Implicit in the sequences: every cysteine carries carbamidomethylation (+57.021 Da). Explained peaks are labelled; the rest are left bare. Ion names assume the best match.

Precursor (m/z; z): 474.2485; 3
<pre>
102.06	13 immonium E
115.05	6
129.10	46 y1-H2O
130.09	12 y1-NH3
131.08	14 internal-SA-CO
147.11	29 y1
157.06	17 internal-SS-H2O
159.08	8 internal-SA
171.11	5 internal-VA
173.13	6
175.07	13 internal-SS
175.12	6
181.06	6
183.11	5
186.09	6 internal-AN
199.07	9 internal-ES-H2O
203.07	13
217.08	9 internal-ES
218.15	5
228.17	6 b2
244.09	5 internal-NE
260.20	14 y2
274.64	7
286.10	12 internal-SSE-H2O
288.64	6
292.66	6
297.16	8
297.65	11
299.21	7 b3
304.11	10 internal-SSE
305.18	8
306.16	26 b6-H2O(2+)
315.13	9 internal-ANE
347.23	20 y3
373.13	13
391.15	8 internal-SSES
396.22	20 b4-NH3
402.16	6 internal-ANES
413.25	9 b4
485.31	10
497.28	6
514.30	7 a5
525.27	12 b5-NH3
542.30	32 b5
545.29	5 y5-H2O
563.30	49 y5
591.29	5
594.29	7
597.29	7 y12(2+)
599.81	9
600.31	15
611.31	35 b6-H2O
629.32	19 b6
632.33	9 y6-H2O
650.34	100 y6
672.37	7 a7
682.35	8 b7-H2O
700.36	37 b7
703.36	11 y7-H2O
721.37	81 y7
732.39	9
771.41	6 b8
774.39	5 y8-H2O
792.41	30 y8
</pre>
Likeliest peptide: KVANESAASSESIK, probability 0.99
Modified residues: none
Mass error: +2.2 ppm
Cleavages seen: 11 of 13
Species: Segatella baroniae
Order not fixed by the main ion series: K1-V2, S10-E11

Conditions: Sample: Segatella baroniae B14. Conditions of this sample: strain: B14; material: cells; medium: M2-B. The proteins had been digested by trypsin. Measured on Q Exactive HF (HCD).